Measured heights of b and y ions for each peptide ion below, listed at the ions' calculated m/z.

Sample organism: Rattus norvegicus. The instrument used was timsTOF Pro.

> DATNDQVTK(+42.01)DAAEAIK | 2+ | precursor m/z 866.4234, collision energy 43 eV
(288.119 21.6%) b3
(331.234 24.6%) y3
(402.162 29.8%) b4
(460.277 42.3%) y4
(517.189 40.6%) b5
(531.314 11.8%) y5
(602.351 39.4%) y6
(645.247 23.9%) b6
(717.378 50.8%) y7
(744.316 35.7%) b7
(845.364 17.7%) b8
(887.483 30.8%) y8
(988.531 100.0%) y9
(1015.469 3.0%) b9
(1087.599 14.8%) y10
(1201.533 9.8%) b11
(1215.658 21.3%) y11
(1272.570 27.9%) b12
(1330.685 3.3%) y12
(1444.728 3.0%) y13
(1472.650 11.8%) b14

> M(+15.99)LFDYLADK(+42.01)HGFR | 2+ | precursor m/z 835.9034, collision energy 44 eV
(261.127 40.3%) b2
(379.209 38.1%) y3
(408.195 100.0%) b3
(516.268 51.1%) y4
(523.222 52.5%) b4
(686.285 21.6%) b5
(686.373 43.2%) y5
(801.400 34.5%) y6
(872.437 84.2%) y7
(985.434 32.4%) b8
(985.521 6.5%) y8
(1148.585 31.7%) y9
(1263.612 25.2%) y10
(1410.680 36.0%) y11

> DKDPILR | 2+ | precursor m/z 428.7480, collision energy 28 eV
(244.129 4.9%) b2
(288.203 11.0%) y2
(359.156 12.6%) b3
(401.287 10.6%) y3
(456.209 4.2%) b4
(498.340 100.0%) y4
(569.293 4.6%) b5
(613.367 38.9%) y5
(682.377 4.3%) b6
(741.462 3.3%) y6

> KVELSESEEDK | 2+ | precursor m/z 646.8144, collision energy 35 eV
(391.182 73.6%) y3
(520.225 97.2%) y4
(823.332 75.0%) y7
(902.447 63.9%) b8
(936.416 27.8%) y8
(1065.458 100.0%) y9
(1164.527 88.9%) y10

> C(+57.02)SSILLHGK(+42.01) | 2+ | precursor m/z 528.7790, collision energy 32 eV
(246.145 44.0%) y2
(248.070 28.9%) b2
(335.102 47.0%) b3
(383.204 76.5%) y3
(448.186 27.1%) b4
(496.288 54.8%) y4
(609.372 100.0%) y5
(722.456 50.6%) y6
(809.488 68.7%) y7
(896.520 41.0%) y8